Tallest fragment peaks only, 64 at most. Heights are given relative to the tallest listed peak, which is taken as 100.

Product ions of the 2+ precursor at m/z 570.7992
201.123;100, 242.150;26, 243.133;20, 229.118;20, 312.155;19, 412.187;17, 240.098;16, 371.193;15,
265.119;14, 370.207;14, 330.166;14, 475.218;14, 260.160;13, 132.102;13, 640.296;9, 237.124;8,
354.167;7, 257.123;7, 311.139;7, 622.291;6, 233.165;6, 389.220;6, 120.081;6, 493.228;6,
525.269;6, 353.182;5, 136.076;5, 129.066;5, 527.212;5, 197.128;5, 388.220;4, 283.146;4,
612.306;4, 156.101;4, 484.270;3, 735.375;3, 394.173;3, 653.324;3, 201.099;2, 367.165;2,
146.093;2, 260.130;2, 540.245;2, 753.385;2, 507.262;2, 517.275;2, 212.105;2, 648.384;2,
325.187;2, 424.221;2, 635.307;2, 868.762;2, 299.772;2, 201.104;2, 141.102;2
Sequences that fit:
#1 DITYFIQQL, probability 0.99
Monoisotopic mass: 1139.5863 Da
Observed mass: 1139.584 Da
Peptide ends: one end was not made by the enzyme
What each peak is: 120.081 (immonium F); 132.102 (y1+); 136.076 (immonium Y); 201.123 (a2+); 229.118 (b2+); 237.124 (int TY-CO); 242.150 (y2-H2O+); 243.133 (y2-NH3+); 257.123 (int QQ); 260.160 (y2+); 265.119 (int TY); 283.146 (int YF-CO); 311.139 (int YF); 312.155 (b3-H2O+); 330.166 (b3+); 370.207 (y3-H2O+); 371.193 (y3-NH3+); 388.220 (y3+); 389.220 (int FIQ); 394.173 (int TYF-H2O); 412.187 (int TYF); 424.221 (int YFI); 475.218 (b4-H2O+); 484.270 (y4-NH3+); 493.228 (b4+); 517.275 (int FIQQ); 525.269 (int ITYF); 612.306 (a5+); 622.291 (b5-H2O+); 640.296 (b5+); 735.375 (b6-H2O+); 753.385 (b6+)

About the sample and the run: Derived from Cricetulus griseus. Experimental condition: strain: CHO-K1 (monoclonal antibody producing); material: cells; medium: SFM-II; treatment: 37 °C (no shift). Digested with trypsin. Peptides were fragmented with HCD and the spectra were recorded on Orbitrap Eclipse.